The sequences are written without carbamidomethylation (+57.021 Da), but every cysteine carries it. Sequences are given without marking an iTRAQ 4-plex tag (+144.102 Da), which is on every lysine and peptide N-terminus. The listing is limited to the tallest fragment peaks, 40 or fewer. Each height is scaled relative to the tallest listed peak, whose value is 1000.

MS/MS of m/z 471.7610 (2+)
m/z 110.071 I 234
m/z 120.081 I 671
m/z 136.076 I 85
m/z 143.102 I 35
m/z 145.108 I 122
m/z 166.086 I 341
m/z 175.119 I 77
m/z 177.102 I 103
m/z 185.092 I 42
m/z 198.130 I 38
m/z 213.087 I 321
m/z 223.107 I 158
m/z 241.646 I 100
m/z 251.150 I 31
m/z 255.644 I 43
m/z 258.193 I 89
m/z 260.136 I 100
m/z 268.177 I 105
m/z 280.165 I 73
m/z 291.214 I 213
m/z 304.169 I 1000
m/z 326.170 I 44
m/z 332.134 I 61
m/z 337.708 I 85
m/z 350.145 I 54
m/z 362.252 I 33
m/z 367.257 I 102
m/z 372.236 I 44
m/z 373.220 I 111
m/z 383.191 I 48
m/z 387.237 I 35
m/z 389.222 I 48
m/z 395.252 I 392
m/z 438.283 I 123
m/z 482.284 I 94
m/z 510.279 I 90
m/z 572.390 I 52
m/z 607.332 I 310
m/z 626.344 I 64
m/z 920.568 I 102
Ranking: {"LHPDLGF": "95%"}
Chemical formula: C42[13C]3H67N10[15N]O11
Backbone bonds with an ion: 5 of 6
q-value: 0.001
Protein: Sec1 family domain-containing protein 2 (Scfd2, Q8BTY8)
Organism: Mus musculus
Order not fixed by the main ion series: P3-D4
Assigned peaks:
- 304.169: b4²⁺
- 120.081: imm(F)
- 395.252: b2
- 166.086: y1
- 213.087: int(PD)
- 607.332: b4
- 110.071: imm(H)
- 223.107: y2
- 145.108: cleaved tag
- 367.257: a2
- 258.193: b1
- 350.145: int(HPD)
- 389.222: b6²⁺
- 383.191: int(PDLG)
- 326.170: int(PDL)
- 185.092: int(PD-CO)

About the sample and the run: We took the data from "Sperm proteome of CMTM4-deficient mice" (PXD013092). Taxonomy: Mus musculus. Sample details: material: sperm; itraq mix: Cmtm4 knockout and wild type. The sample was digested using trypsin. Mass spectrometer used: Q Exactive.